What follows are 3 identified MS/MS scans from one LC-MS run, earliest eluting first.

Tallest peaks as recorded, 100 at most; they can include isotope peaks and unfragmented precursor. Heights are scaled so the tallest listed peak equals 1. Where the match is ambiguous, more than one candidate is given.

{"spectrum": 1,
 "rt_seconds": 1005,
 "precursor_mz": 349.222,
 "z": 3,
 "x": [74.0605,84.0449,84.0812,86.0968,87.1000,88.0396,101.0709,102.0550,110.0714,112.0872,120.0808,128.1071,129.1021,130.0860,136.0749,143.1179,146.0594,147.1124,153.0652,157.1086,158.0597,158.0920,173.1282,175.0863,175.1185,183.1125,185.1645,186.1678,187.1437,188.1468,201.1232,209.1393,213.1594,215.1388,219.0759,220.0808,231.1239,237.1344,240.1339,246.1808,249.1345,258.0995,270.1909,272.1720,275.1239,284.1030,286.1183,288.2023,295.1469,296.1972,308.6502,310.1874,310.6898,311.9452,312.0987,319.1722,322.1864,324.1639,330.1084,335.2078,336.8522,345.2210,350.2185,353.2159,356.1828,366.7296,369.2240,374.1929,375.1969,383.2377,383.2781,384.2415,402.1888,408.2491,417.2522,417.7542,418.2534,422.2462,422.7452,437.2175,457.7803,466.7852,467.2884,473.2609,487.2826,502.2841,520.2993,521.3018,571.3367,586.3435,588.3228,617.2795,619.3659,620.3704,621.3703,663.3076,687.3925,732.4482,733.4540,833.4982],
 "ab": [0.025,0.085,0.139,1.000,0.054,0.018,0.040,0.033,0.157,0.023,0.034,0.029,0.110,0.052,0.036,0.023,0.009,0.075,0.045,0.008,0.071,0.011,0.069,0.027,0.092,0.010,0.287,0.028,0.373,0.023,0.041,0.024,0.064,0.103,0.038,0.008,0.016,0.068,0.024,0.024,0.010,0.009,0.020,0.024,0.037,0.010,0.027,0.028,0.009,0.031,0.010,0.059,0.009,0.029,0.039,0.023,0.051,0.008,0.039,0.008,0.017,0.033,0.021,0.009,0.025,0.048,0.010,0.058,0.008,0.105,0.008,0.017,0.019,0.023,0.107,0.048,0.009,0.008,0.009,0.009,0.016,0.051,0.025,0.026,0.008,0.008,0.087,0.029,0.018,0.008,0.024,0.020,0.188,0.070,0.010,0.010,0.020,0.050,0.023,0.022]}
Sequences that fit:
#1 IVTIVHHVK, 99%
Modifications: none | Cleavages seen: 8 of 8 | Taxon: Homo sapiens
Interpreted peaks: 74.0605 -> y1 2+; 84.0812 -> imm(K-NH3); 86.0968 -> imm(L/I); 87.1000 -> imm(L/I) iso1; 110.0714 -> imm(H); 129.1021 -> y1-H2O; 130.0860 -> y1-NH3; 147.1124 -> y1; 173.1282 -> int VT-CO; 183.1125 -> int VT-H2O; 185.1645 -> a2; 186.1678 -> a2 iso1; 187.1437 -> int TI-CO; 188.1468 -> int TI-CO iso1; 201.1232 -> int VT; 209.1393 -> int VH-CO; 213.1594 -> b2; 215.1388 -> int TI; 237.1344 -> int VH; 246.1808 -> y2; 275.1239 -> int HH; 296.1972 -> b3-H2O; 310.1874 -> y5 2+; 310.6898 -> y5 2+ iso1; 350.2185 -> int IVH; 366.7296 -> y6 2+; 374.1929 -> int VHH; 375.1969 -> int VHH iso1; 383.2377 -> y3; 384.2415 -> y3 iso1; 408.2491 -> y7-H2O 2+; 417.2522 -> y7 2+; 417.7542 -> y7 2+ iso1; 418.2534 -> y7 2+ iso2; 457.7803 -> y8-H2O 2+; 466.7852 -> y8 2+; 467.2884 -> y8 2+ iso1; 473.2609 -> int VHHV; 502.2841 -> y4-H2O; 520.2993 -> y4; 521.3018 -> y4 iso1; 619.3659 -> y5; 620.3704 -> y5 iso1; 621.3703 -> y5 iso2; 732.4482 -> y6; 733.4540 -> y6 iso1; 833.4982 -> y7

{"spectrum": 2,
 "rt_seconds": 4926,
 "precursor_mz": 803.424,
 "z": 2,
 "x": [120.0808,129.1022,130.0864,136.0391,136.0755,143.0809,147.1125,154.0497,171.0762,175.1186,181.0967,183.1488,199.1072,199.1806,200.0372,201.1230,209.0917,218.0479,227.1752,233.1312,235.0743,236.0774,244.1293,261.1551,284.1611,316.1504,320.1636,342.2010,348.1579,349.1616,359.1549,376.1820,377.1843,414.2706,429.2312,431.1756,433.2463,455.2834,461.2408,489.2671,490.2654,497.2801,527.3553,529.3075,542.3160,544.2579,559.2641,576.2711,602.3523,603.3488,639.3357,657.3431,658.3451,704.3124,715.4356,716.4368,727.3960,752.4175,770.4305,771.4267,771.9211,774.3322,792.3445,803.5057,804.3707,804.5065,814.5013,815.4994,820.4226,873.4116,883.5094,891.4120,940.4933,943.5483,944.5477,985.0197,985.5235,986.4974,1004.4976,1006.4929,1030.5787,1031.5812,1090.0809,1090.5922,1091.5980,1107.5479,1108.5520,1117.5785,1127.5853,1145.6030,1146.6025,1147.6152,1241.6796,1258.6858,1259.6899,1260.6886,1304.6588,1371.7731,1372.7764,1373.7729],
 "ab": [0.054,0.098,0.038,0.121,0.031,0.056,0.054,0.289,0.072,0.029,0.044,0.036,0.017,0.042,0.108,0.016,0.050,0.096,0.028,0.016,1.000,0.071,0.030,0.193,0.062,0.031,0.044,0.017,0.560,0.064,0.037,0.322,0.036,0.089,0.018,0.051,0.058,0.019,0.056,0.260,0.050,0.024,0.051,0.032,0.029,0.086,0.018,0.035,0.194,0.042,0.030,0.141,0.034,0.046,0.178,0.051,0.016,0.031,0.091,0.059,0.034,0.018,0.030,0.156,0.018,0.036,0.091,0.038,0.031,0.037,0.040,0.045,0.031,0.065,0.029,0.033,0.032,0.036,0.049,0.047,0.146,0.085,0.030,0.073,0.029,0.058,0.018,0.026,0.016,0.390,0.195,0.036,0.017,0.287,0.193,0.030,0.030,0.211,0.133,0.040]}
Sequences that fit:
#1 SM(ox)ILDSEVLLIDNK, 99%
Modifications: oxidation on M2 | Cleavages seen: 12 of 13 | Taxon: Homo sapiens
Interpreted peaks: 129.1022 -> y1-H2O; 130.0864 -> y1-NH3; 147.1125 -> y1; 171.0762 -> b2-CH4SO; 199.1806 -> int IL-CO; 227.1752 -> int IL; 235.0743 -> b2; 236.0774 -> b2 iso1; 244.1293 -> y2-NH3; 261.1551 -> y2; 284.1611 -> b3-CH4SO; 316.1504 -> int LDS; 320.1636 -> a3; 342.2010 -> int ILD; 348.1579 -> b3; 349.1616 -> b3 iso1; 359.1549 -> y3-NH3; 376.1820 -> y3; 377.1843 -> y3 iso1; 429.2312 -> int ILDS; 431.1756 -> int DSEV; 433.2463 -> a4; 455.2834 -> int EVLL; 461.2408 -> b4; 489.2671 -> y4; 576.2711 -> b5; 602.3523 -> y5; 715.4356 -> y6; 716.4368 -> y6 iso1; 771.4267 -> parent-CH4SO 2+; 774.3322 -> b7-H2O; 792.3445 -> b7; 814.5013 -> y7; 815.4994 -> y7 iso1; 891.4120 -> b8; 940.4933 -> b9-CH4SO; 943.5483 -> y8; 944.5477 -> y8 iso1; 1004.4976 -> b9; 1030.5787 -> y9; 1031.5812 -> y9 iso1; 1117.5785 -> b10; 1127.5853 -> y10-H2O; 1145.6030 -> y10; 1146.6025 -> y10 iso1; 1147.6152 -> y10 iso2; 1258.6858 -> y11; 1259.6899 -> y11 iso1; 1260.6886 -> y11 iso2; 1371.7731 -> y12; 1372.7764 -> y12 iso1; 1373.7729 -> y12 iso2

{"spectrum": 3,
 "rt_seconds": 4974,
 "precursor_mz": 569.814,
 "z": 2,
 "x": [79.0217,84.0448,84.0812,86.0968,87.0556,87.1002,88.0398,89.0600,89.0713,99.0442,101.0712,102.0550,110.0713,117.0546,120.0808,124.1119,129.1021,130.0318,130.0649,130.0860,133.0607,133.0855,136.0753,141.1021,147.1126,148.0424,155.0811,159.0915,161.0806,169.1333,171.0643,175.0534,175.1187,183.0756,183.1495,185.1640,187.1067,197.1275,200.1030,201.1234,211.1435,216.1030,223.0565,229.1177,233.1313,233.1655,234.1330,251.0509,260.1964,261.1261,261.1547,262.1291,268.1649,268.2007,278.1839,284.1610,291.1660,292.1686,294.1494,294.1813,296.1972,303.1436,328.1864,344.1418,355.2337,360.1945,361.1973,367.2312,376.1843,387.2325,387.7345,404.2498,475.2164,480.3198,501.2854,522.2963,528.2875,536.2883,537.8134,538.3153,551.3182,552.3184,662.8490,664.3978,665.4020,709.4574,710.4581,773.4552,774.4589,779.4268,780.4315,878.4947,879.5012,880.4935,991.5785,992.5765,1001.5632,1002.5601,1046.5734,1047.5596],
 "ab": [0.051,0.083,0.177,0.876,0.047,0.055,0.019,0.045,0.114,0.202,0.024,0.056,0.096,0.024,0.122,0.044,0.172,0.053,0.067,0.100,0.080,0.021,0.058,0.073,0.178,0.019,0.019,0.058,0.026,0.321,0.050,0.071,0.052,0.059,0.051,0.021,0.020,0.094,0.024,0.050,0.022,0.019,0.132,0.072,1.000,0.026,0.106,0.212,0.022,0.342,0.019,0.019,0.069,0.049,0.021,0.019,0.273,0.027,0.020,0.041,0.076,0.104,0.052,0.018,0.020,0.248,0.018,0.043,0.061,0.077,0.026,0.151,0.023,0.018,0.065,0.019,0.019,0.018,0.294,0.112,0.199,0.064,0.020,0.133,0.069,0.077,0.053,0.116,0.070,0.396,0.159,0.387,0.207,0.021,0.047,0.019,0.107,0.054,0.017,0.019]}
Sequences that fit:
#1 M(ox)LVDIFLGSK, 99%
Modifications: oxidation on M1 | Cleavages seen: 8 of 9 | Taxon: Homo sapiens
Interpreted peaks: 84.0812 -> imm(K-NH3); 86.0968 -> imm(L/I); 87.1002 -> imm(L/I) iso1; 88.0398 -> imm(D); 120.0808 -> imm(F); 129.1021 -> y1-H2O; 130.0860 -> y1-NH3; 147.1126 -> y1; 197.1275 -> b2-CH4SO; 201.1234 -> int DI-CO; 229.1177 -> int DI; 233.1313 -> a2; 234.1330 -> a2 iso1; 261.1261 -> b2; 262.1291 -> b2 iso1; 291.1660 -> y3; 292.1686 -> y3 iso1; 296.1972 -> b3-CH4SO; 328.1864 -> int LVD; 360.1945 -> b3; 361.1973 -> b3 iso1; 376.1843 -> int DIF; 404.2498 -> y4; 475.2164 -> b4; 537.8134 -> parent-CH4SO 2+; 538.3153 -> parent-CH4SO 2+ iso1; 551.3182 -> y5; 552.3184 -> y5 iso1; 664.3978 -> y6; 665.4020 -> y6 iso1; 779.4268 -> y7; 780.4315 -> y7 iso1; 878.4947 -> y8; 879.5012 -> y8 iso1; 991.5785 -> y9; 992.5765 -> y9 iso1

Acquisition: Species of origin: Homo sapiens. The sample: method: label-free. Fragmented using HCD.